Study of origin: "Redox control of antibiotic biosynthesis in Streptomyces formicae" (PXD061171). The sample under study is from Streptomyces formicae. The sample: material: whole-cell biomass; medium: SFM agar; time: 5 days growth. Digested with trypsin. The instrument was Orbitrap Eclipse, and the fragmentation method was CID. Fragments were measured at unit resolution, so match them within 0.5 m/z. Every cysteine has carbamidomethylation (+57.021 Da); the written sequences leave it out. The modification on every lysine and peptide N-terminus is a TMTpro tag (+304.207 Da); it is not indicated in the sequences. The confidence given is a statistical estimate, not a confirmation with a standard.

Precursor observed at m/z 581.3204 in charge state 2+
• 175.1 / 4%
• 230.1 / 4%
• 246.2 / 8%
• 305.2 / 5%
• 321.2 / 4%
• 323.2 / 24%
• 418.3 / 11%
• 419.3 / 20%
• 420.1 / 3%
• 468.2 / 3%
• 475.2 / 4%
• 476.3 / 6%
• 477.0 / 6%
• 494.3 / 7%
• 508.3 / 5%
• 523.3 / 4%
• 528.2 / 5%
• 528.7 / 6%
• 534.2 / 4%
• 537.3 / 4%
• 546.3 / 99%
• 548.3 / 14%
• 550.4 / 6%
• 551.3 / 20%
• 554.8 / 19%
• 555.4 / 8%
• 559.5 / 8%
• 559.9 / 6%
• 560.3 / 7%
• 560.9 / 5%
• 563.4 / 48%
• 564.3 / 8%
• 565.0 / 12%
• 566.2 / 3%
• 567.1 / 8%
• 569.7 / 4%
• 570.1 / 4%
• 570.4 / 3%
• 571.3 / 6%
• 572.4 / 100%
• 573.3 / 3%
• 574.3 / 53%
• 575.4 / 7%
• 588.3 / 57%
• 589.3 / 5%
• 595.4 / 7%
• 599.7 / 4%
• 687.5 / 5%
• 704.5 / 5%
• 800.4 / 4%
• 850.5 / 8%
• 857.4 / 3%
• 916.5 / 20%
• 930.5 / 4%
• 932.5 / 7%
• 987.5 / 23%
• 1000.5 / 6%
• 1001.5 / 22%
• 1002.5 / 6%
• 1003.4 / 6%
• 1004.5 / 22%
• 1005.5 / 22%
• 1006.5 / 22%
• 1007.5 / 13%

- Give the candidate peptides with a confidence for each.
  GPDIYHR, 0.85; else another sequence or form, 0.15

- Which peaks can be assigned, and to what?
  175.1 y1; 475.2 y3; 546.3 a3; 571.3 y4-NH3; 572.4 prec-H2O²⁺; 574.3 b3; 575.4 b3+i; 588.3 y4; 589.3 y4+i; 687.5 b4; 800.4 y6; 850.5 b5; 987.5 b6

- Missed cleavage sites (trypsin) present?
  There are none.

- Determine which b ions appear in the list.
  b3, b4, b5 and b6.

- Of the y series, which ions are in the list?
  y1, y3, y4 and y6.

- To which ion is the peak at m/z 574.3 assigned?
  The ion b3 accounts for m/z 574.3: the first 3 residues (GPD), charge 1+.